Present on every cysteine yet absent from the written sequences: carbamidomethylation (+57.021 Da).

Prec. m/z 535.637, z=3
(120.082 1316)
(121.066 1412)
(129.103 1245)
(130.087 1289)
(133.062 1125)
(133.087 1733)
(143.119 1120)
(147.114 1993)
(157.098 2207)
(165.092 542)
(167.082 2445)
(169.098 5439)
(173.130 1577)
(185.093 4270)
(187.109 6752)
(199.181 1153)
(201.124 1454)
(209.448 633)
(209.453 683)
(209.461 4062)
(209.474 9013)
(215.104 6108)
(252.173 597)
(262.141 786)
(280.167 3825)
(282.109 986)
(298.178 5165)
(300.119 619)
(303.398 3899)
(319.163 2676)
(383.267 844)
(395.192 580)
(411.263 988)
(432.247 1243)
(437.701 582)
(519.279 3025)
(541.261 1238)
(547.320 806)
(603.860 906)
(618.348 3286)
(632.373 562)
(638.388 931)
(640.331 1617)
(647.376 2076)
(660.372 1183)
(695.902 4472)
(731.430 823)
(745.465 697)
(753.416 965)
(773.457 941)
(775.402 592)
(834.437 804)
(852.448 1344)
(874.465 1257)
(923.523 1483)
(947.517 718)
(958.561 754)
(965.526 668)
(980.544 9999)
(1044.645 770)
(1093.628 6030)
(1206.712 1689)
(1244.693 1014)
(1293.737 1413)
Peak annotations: none made
Proposed peptide: none found
Measured neutral mass: 1603.889 Da

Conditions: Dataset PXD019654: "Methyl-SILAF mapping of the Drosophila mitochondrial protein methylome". The biological material was derived from Drosophila melanogaster. Enzyme: trypsin. Acquired with HCD fragmentation.